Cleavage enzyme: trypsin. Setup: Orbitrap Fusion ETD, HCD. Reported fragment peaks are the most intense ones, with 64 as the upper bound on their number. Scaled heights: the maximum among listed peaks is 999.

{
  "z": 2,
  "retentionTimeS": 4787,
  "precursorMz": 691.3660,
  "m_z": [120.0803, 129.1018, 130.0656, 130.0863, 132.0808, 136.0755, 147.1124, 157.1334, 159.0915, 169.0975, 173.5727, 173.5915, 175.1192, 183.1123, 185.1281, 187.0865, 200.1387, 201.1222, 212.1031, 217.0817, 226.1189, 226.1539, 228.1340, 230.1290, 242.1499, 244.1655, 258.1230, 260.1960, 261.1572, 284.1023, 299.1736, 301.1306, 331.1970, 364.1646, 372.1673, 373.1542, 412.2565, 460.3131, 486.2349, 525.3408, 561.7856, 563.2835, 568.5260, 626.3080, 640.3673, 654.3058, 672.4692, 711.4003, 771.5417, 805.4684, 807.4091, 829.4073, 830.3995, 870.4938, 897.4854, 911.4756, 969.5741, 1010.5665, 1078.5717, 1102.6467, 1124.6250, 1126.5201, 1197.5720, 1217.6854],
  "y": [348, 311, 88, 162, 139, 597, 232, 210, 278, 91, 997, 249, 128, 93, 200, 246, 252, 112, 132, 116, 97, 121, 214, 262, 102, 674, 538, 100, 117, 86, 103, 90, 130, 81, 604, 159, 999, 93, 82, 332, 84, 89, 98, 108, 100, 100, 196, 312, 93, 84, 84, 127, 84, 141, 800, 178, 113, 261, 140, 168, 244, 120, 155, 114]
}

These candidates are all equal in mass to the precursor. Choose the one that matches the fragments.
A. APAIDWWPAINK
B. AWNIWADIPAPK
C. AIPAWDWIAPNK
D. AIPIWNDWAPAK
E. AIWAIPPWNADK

B

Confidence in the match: 0.99
Matched peaks: 147.1124 y1 +K; 244.1655 y2 +P; 412.2565 y4 +PA; 525.3408 y5 +I; 640.3673 y6 +D; 711.4003 y7 +A; 897.4854 y8 +W; 1010.5665 y9 +I; 1124.6250 y10 +N; 258.1230 b2 +AW; 372.1673 b3 +N; 129.1018 y1-H2O; 130.0863 y1-NH3; 226.1539 y2-H2O; 654.3058 b5-NH3; 230.1290 a2; 169.0975 int(PA); 200.1387 int(NI-CO); 228.1340 int(NI); 301.1306 int(WN); 373.1542 int(WAD); 486.2349 int(IWAD); 159.0915 imm. W